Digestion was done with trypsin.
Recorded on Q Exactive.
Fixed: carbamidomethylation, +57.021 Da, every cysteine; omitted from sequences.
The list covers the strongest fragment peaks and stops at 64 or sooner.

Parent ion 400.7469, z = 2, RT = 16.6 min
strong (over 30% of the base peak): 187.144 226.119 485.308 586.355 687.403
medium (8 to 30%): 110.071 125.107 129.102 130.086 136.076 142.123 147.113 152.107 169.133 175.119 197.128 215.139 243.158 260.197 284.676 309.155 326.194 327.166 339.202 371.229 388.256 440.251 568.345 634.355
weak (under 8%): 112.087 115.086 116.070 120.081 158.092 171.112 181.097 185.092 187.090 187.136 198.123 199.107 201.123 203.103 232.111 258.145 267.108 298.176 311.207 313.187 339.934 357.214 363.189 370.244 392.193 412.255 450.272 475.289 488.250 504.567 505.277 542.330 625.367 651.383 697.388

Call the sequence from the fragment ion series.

The 2+ precursor at m/z 400.7469 corresponds to a neutral mass of 799.479 Da.

Stepping through the y ions from the C-terminus, beginning from water plus a proton (19.018):
y1 147.113: +128.095 = K
y2 260.197: +113.084 = L/I
y3 388.256: +128.059 = Q
y4 485.308: +97.052 = P
y5 586.355: +101.047 = T
y6 687.403: +101.048 = T
Between the last y ion and the whole peptide (MH+): 113.08 = L/I

The spectrum matches LTTPQIK, whose calculated mass is 799.480 Da. The steps do not tell L from I, so the letters chosen there are not shown by the ladders.

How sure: 99%
Assigned peaks:
147.11 y1
260.20 y2
388.26 y3
485.31 y4
243.16 y4 2+
586.36 y5
687.40 y6
215.14 b2
129.10 y1-H2O
130.09 y1-NH3
370.24 y3-H2O
371.23 y3-NH3
568.35 y5-H2O
284.68 y5-H2O 2+
197.13 b2-H2O
298.18 b3-H2O
187.14 a2
171.11 int. TP-CO
181.10 int. TP-H2O
185.09 int. TT-H2O
198.12 int. PQ-CO
199.11 int. TP
203.10 int. TT
226.12 int. PQ
309.16 int. TPQ-H2O
327.17 int. TPQ
339.20 int. PQI
440.25 int. TPQI